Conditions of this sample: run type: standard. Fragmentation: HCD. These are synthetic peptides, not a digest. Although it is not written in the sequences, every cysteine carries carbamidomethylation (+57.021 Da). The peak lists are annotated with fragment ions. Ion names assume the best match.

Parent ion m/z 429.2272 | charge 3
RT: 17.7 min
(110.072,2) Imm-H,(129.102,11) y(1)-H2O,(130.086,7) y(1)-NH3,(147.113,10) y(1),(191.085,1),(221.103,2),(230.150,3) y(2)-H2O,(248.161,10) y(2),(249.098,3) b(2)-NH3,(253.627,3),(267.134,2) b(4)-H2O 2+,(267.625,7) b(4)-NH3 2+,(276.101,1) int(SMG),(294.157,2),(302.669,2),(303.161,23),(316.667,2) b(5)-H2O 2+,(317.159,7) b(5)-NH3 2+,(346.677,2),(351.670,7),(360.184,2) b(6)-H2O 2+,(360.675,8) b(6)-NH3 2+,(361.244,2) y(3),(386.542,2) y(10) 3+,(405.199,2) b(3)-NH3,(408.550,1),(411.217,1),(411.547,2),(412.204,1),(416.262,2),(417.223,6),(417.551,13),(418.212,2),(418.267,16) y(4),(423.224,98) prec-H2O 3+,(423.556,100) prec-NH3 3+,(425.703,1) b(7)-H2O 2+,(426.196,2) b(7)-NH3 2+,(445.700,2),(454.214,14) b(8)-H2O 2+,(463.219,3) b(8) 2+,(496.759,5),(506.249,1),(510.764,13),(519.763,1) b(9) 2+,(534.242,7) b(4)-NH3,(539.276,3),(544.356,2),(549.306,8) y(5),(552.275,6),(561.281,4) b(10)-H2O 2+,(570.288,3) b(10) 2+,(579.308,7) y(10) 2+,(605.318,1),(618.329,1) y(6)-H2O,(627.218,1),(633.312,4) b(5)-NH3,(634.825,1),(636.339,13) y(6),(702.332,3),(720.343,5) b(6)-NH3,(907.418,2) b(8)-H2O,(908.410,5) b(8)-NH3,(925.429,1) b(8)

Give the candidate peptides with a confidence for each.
{"QHREVSMGLTK": "99%"}